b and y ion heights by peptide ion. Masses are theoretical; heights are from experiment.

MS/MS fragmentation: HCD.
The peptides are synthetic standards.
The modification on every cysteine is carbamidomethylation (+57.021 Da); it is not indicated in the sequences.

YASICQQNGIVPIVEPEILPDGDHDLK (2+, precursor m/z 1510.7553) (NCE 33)
322.140 15 <b3>
512.283 35 <y4>
684.331 41 <y6>
896.411 100 <y8>
1009.495 43 <y9>
1348.674 61 <y12>
1477.717 25 <y13>
1786.922 38 <y16>

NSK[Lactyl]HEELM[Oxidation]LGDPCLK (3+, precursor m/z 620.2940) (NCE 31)
147.113 90 <y1>
202.082 18 <b2>
260.197 34 <y2>
399.175 15 <b6++>
402.198 25 <b3>
455.717 19 <b7++>
475.228 22 <y8++>
529.235 11 <b8++>
531.770 5 <y9++>
539.257 12 <b4>
585.777 4 <b9++>
614.287 4 <b10++>
660.812 37 <y11++>
668.300 29 <b5>
671.801 6 <b11++>
689.329 37 <y6>
797.342 100 <b6>
800.343 5 <b13++>
802.413 5 <y7>
910.427 66 <b7>
949.448 4 <y8>
1057.462 34 <b8>
1191.575 1 <y10>
1227.567 1 <b10>
1342.594 7 <b11>

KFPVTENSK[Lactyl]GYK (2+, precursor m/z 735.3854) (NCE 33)
147.113 9 <y1>
276.171 19 <b2>
310.176 3 <y2>
367.198 7 <y3>
567.314 7 <y4>
580.801 2 <b10++>
597.804 35 <y10++>
654.346 10 <y5>
671.338 5 <y11++>
768.389 11 <y6>
897.431 13 <y7>
998.479 69 <y8>
1097.547 24 <y9>
1194.600 100 <y10>
1341.668 10 <y11>

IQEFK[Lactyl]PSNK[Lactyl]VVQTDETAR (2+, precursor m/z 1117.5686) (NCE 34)
175.119 9 <y1>
242.150 17 <b2>
246.156 2 <y2>
347.204 4 <y3>
371.193 19 <b3>
476.246 10 <y4>
518.261 4 <b4>
591.273 4 <y5>
692.321 7 <y6>
718.377 2 <b5>
758.884 4 <y13++>
820.380 9 <y7>
919.448 18 <y8>
1018.516 12 <y9>
1218.632 7 <y10>
1332.675 4 <y11>
1419.707 6 <y12>
1516.760 100 <y13>
1716.876 8 <y14>
1863.945 2 <y15>
1992.987 2 <y16>

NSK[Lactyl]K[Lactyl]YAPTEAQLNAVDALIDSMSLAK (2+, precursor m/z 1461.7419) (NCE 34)
147.113 7 <y1>
218.150 23 <y2>
331.234 4 <y3>
402.198 100 <b3>
418.266 17 <y4>
549.307 6 <y5>
602.314 40 <b4>
636.339 24 <y6>
751.365 23 <y7>
765.378 10 <b5>
836.415 6 <b6>
864.450 19 <y8>
977.534 12 <y9>
1048.571 22 <y10>
1163.598 21 <y11>
1262.666 9 <y12>
1333.703 7 <y13>
1447.746 10 <y14>
1560.830 11 <y15>

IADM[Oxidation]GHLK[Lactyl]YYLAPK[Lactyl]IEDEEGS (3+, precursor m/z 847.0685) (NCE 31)
106.050 5 <y1>
163.071 5 <y2>
185.128 30 <b2>
292.114 1 <y3>
300.155 100 <b3>
421.157 1 <y4>
477.739 2 <b8++>
559.271 3 <b9++>
630.304 1 <y11++>
640.803 1 <b10++>
732.863 1 <b12++>
754.355 3 <b7>
778.310 1 <y7>
793.367 1 <y13++>
893.425 1 <y14++>
937.990 1 <b15++>
949.967 1 <y15++>
954.471 3 <b8>
1002.511 1 <b16++>
1075.479 2 <y9>
1117.535 4 <b9>
1217.578 1 <b20++>
1280.598 2 <b10>
1393.682 1 <b11>
1464.719 4 <b12>

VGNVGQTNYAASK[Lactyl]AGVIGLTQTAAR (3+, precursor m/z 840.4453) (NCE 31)
136.074 21 <immonium Y>
175.119 50 <y1>
246.156 5 <y2>
271.140 18 <b3>
273.653 2 <y5++>
317.193 11 <y3>
370.208 7 <b4>
418.241 8 <y4>
427.230 2 <b5>
465.772 5 <y9++>
515.306 1 <y10++>
546.299 8 <y5>
555.289 5 <b6>
647.347 30 <y6>
656.336 2 <b7>
681.836 2 <b13++>
717.355 3 <b14++>
745.865 2 <b15++>
758.428 1 <y15++>
760.431 16 <y7>
770.379 5 <b8>
817.453 100 <y8>
930.537 53 <y9>
932.500 1 <y18++>
933.442 5 <b9>
1004.480 4 <b10>
1029.605 8 <y10>
1047.053 1 <y20++>
1075.517 20 <b11>
1086.627 31 <y11>
1137.590 2 <b23++>
1157.664 16 <y12>
1162.549 13 <b12>
1210.630 1 <y24++>
1433.702 1 <b14>
1490.723 7 <b15>
1515.849 3 <y15>